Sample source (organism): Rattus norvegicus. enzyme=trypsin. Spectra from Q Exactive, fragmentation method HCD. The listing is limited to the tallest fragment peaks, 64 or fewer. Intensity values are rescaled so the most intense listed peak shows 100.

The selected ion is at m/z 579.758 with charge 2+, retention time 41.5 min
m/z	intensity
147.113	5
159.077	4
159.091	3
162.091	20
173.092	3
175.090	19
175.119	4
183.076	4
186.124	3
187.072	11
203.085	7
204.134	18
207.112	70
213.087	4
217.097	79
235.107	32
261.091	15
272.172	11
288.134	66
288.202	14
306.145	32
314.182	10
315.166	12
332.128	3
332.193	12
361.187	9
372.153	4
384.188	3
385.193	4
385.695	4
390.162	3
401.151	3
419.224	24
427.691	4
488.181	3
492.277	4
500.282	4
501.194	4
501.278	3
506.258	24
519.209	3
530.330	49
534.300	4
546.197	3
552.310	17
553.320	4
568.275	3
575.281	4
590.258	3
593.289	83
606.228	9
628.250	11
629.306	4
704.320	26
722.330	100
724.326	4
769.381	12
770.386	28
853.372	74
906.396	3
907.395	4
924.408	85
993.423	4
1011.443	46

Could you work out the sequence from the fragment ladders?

With a charge of 2+, the precursor at m/z 579.758 amounts to 1157.501 Da as a neutral molecule.

In the y series, reading runs from the C-terminus and begins at water plus a proton (19.018):
y1 147.113: +128.095 = K
y2 204.134: +57.021 = G
y3 332.193: +128.059 = Q
y4 419.224: +87.031 = S
y5 506.258: +87.034 = S
y6 593.289: +87.031 = S
y7 722.330: +129.041 = E
y8 853.372: +131.042 = M
y9 924.408: +71.036 = A
y10 1011.443: +87.035 = S
Interval from the last y ion to the full peptide (MH+): 147.07 = F

The b ladder begins at 1.007 (a proton) and is read from the N-terminus:
b2 235.107: +234.100 = possibly A + Y, or F + S, or H + P (order not shown)
b3 306.145: +71.038 = A

Assigned peptide FSAMESSSQGK, theoretical mass 1157.502 Da.

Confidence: confident, 99%
Labelled peaks:
- 147.113: y1
- 159.077: SA internal
- 175.090: AM-CO internal
- 186.124: y2-H2O
- 203.085: AM internal
- 204.134: y2
- 207.112: a2
- 217.097: b2-H2O
- 235.107: b2
- 261.091: ME internal
- 288.134: b3-H2O
- 306.145: b3
- 314.182: y3-H2O
- 315.166: y3-NH3
- 332.128: AME internal
- 332.193: y3
- 390.162: SSSQ internal
- 419.224: y4
- 506.258: y5
- 575.281: y6-H2O
- 593.289: y6
- 704.320: y7-H2O
- 722.330: y7
- 853.372: y8
- 906.396: y9-H2O
- 924.408: y9
- 993.423: y10-H2O
- 1011.443: y10